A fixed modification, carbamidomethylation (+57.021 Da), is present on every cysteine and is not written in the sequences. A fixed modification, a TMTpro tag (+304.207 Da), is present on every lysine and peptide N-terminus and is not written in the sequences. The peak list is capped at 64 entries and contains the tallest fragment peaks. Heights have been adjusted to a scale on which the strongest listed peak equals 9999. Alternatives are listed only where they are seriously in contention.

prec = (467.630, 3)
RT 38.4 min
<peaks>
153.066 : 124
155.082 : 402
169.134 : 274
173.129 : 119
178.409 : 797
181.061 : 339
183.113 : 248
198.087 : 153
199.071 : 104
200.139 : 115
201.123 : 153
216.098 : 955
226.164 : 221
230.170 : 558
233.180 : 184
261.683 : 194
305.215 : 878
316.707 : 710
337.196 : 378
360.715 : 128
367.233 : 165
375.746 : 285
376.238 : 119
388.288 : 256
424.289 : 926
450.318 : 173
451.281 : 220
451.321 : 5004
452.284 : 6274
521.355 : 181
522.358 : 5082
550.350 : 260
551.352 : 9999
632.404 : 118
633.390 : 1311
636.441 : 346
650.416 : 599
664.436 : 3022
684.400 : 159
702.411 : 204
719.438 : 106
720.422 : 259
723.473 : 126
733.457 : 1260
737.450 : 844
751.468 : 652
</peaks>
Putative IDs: {"FVLSQAK": "98%"}
PTMs: only the fixed ones; Chemical formula: C53[13C]14H111N11[15N]4O16; Calculated monoisotopic mass: 1399.8684 Da; Share of listed intensity explained: 87%; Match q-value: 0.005; From protein: Thioredoxin domain-containing protein 5 (TXNDC5, Q8NBS9); Position in protein: 423-429
Annotated peaks: int(LS-CO) 173.129, int(LS-H2O) 183.113, int(SQ-H2O) 198.087, int(LS) 201.123, int(SQ) 216.098, y_1++ 226.164, y_2++ 261.683, tag ion 305.215, y_4-NH3++ 360.715, a_1 424.289, y_1 451.321, b_1 452.284, y_2 522.358, b_2 551.352, y_3-H2O 632.404, y_3-NH3 633.390, a_3 636.441, y_3 650.416, b_3 664.436, y_4-H2O 719.438, y_4-NH3 720.422, a_4 723.473, b_4-H2O 733.457, y_4 737.450, b_4 751.468

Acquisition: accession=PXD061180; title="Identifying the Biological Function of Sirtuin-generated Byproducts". Taxonomy: Homo sapiens. The sample: strain: HCT116; material: cell lysate; extract: soluble fraction after 48-58 °C heat gradient; multiplexed treatments: water control, O-acetyl-ADP-ribose, ADP-ribose, nicotinamide, NAD, AMP (1 mM each). Proteolytic enzyme: trypsin. Fragmentation: HCD; instrument: Orbitrap Fusion Lumos.